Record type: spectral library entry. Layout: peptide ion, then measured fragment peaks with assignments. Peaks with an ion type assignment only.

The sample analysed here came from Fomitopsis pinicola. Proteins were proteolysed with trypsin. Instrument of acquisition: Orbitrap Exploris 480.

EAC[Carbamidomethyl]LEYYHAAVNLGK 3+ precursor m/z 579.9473
129.103 39.1 <y1-H2O>
133.043 99.7 <immonium C(cam)>
136.076 69.1 <immonium Y>
147.113 43.8 <y1>
173.093 47.7 <a2>
183.077 38.2 <b2-H2O>
201.087 17.6 <b2>
204.134 63.8 <y2>
317.218 21.3 <y3>
343.109 100.0 <b3-H2O>
403.163 17.5 <internal-C[Carbamidomethyl]LE>
405.233 38.8 <y8++>
601.366 16.8 <y6>
623.812 24.7 <y11-H2O++>
624.316 25.4 <y11-NH3++>
632.822 26.3 <y11++>
672.401 40.5 <y7>
689.368 22.2 <y12++>
809.462 49.3 <y8>
972.512 17.1 <y9>
Match confidence: 99%

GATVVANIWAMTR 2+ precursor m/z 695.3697
159.092 25.9 <immonium W>
175.120 17.1 <y1>
212.103 45.4 <b3-H2O>
230.114 40.9 <b3>
311.173 33.9 <b4-H2O>
329.178 24.8 <b4>
478.245 18.0 <y4>
664.320 45.7 <y5>
777.410 20.2 <y6>
891.446 48.9 <y7>
962.481 98.6 <y8>
1061.562 100.0 <y9>
Match confidence: 99%

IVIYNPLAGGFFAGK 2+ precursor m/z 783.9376
120.081 35.9 <immonium F>
136.075 25.8 <immonium Y>
185.165 60.5 <a2>
204.134 15.5 <y2>
213.160 89.2 <b2>
326.245 24.0 <b3>
482.770 16.8 <y10++>
683.348 32.1 <y7>
754.389 21.4 <y8>
964.524 100.0 <y10>
1078.564 37.4 <y11>
Match confidence: 99%

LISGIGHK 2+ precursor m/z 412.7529
129.102 8.3 <y1-H2O>
130.086 3.3 <y1-NH3>
147.113 6.1 <y1>
167.092 4.3 <internal-GH-CO>
195.088 8.2 <internal-GH>
199.180 100.0 <a2>
201.123 2.4 <internal-IS>
227.175 15.1 <b2>
266.160 7.6 <y2-H2O>
284.171 11.2 <y2>
299.668 3.2 <y6++>
323.182 2.7 <y3-H2O>
341.191 14.6 <y3>
454.276 3.8 <y4>
511.295 10.6 <y5>
580.317 11.6 <y6-H2O>
598.328 89.4 <y6>
694.383 2.8 <y7-NH3>
711.415 12.8 <y7>
Match confidence: 99%